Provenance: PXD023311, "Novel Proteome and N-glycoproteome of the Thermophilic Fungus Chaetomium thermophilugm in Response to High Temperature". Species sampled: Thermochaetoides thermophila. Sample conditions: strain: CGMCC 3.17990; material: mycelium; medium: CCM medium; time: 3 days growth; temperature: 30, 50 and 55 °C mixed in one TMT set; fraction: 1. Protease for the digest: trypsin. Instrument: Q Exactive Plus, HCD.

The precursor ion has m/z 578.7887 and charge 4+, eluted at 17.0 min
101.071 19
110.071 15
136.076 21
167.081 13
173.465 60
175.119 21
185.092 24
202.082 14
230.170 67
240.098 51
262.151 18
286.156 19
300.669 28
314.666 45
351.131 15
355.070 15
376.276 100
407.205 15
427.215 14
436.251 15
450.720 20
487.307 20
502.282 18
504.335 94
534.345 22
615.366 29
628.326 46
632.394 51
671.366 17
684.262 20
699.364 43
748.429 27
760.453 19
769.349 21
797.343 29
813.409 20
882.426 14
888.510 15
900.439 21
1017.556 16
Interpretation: (+229.16)-GTNS(+79.97)GANSPSIEQQQQK(+229.16) 0.95
Mods: a TMT 6/10/11-plex tag on the N-terminus, phosphorylation on S4 and a TMT 6/10/11-plex tag on K17
Molecular formula: C86[13C]8H157N26[15N]2O37P
Monoisotopic mass: 2311.1211 Da
Mass error: +2.0 ppm
Explained intensity: 59%
Source protein: Uncharacterized protein (CTHT_0057500, G0SCJ9)
Residues: 23-39
Protein's organism: Chaetomium thermophilum
Peak assignments:
ion	m/z
immonium Q	101.071
int. SP-H2O	167.081
int. SP	185.092
int. NS	202.082
cleaved tag	230.170
y1	376.276
y2-NH3	487.307
b3	502.282
y2	504.335
y3-NH3	615.366
b5-H3PO4	628.326
y3	632.394
b6-H3PO4	699.364
y4	760.453
a6	769.349
b6	797.343
b7-H3PO4	813.409
y5	888.510
b8-H3PO4	900.439
y6	1017.556